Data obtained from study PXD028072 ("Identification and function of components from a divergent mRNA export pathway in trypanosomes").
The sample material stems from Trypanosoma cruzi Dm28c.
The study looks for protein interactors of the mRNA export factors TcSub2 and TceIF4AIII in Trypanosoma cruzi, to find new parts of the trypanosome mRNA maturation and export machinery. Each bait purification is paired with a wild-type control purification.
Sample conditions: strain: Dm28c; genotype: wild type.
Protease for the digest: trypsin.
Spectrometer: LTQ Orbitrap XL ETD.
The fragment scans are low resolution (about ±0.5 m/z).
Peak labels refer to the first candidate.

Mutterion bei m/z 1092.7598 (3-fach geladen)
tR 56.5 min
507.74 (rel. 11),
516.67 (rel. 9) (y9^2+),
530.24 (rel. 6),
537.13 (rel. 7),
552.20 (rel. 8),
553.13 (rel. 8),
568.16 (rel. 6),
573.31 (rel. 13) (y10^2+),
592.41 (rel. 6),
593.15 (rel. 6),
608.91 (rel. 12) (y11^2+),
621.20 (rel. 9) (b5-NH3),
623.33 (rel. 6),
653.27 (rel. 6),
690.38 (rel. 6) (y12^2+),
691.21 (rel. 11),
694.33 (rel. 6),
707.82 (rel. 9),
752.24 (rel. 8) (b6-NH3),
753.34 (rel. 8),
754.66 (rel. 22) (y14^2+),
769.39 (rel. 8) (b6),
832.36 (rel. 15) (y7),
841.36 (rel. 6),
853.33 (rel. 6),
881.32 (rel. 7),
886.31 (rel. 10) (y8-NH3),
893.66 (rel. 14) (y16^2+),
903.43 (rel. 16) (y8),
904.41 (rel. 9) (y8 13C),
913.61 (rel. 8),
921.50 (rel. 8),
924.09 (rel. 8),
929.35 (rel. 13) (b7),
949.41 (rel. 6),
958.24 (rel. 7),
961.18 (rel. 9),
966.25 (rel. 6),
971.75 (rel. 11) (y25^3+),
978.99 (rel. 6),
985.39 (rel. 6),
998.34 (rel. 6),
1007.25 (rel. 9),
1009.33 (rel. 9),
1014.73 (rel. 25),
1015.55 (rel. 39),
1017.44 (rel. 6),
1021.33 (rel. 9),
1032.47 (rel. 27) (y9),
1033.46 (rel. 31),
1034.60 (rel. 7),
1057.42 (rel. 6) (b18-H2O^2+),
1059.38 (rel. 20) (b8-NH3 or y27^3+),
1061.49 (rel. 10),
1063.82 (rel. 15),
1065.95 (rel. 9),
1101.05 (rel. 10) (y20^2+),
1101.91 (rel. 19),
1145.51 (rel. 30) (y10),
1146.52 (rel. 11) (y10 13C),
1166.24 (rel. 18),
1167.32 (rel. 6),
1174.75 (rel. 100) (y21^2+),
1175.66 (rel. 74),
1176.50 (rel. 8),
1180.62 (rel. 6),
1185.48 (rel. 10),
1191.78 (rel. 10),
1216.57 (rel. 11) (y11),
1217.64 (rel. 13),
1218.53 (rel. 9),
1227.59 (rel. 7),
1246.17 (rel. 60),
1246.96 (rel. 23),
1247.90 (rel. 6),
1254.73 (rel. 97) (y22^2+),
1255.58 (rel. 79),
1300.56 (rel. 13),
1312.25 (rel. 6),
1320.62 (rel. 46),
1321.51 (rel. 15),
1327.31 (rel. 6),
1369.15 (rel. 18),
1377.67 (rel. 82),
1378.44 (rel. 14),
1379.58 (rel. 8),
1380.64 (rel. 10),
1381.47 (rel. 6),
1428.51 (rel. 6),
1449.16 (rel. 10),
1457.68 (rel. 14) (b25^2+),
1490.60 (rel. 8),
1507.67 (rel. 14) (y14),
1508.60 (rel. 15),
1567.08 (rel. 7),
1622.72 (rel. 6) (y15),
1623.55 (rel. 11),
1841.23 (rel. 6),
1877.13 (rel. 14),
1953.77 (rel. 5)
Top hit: TDFC[+57.0215]NMC[+57.0215]FGDNEYDGAYAIEATC[+57.0215]HATDK - 99%
Modifications: carbamidomethylation on C4, carbamidomethylation on C7 and carbamidomethylation on C23 | Calculated mass: 3275.2577 Da | Mass error: -0.0 ppm | Matched intensity: 34% | Bond coverage: 14 of 27 | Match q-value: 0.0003 | Neutral mass: 3275.258 Da | Order taken from the database: T1-F3, C4-M6, G9-E12, G15-A16, T22-A25, T26-K28